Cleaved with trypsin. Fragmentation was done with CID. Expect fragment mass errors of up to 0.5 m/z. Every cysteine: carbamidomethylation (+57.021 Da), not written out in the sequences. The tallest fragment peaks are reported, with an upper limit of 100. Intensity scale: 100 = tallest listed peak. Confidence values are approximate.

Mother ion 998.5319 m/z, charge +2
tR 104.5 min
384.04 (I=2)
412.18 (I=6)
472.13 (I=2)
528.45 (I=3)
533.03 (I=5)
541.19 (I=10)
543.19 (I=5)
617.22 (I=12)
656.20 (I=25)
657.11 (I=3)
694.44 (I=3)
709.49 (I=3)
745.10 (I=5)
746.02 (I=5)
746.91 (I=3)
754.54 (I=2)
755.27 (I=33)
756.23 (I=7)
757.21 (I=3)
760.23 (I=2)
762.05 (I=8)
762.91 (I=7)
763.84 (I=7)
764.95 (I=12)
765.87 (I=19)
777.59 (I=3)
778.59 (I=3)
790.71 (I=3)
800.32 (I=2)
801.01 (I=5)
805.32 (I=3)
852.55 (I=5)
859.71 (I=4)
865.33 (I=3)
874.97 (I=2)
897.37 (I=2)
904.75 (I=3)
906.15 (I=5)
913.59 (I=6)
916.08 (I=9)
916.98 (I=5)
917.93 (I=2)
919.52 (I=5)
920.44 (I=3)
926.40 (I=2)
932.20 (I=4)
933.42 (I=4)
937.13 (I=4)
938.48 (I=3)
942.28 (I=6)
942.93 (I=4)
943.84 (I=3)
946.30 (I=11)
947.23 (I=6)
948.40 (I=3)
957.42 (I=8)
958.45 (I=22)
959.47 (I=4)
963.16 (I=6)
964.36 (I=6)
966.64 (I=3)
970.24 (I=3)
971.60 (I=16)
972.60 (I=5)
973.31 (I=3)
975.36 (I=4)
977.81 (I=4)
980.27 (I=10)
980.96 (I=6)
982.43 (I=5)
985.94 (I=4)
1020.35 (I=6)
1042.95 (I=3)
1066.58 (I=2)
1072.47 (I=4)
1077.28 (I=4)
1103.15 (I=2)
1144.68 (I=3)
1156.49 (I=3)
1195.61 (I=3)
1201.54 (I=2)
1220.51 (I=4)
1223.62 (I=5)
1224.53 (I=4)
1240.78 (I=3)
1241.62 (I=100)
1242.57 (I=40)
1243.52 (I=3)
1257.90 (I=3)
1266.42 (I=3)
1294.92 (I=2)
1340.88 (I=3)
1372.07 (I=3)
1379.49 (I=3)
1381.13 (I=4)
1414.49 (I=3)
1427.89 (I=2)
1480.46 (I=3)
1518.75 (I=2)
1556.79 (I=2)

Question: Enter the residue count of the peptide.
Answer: The peptide is 18 residues long.

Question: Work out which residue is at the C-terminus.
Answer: It is arginine (R).

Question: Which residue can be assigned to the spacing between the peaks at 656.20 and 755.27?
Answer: Observed 99.07, residue mass 99.07, matched to valine (V).

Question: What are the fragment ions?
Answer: y5 (617.22), y8 (958.45), y11 (1241.62), b4 (412.18), b5 (541.19), b6 (656.20), b7 (755.27), y11-18 (1223.62), b10-18 (1020.35), b6 isotope (657.11), b7 isotope (756.23), y8 isotope (959.47), y11 isotope (1242.57)

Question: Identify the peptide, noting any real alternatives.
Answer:
1. (ac)-AANLEDVPSVDLITEVLR (0.99)

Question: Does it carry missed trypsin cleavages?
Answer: Count: 0.

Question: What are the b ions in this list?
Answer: b4, b5, b6 and b7.

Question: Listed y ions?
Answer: y5, y8 and y11.

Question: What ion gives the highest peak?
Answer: Peak at m/z 1241.62, assigned y11: the last 11 residues (PSVDLITEVLR), charge 1+.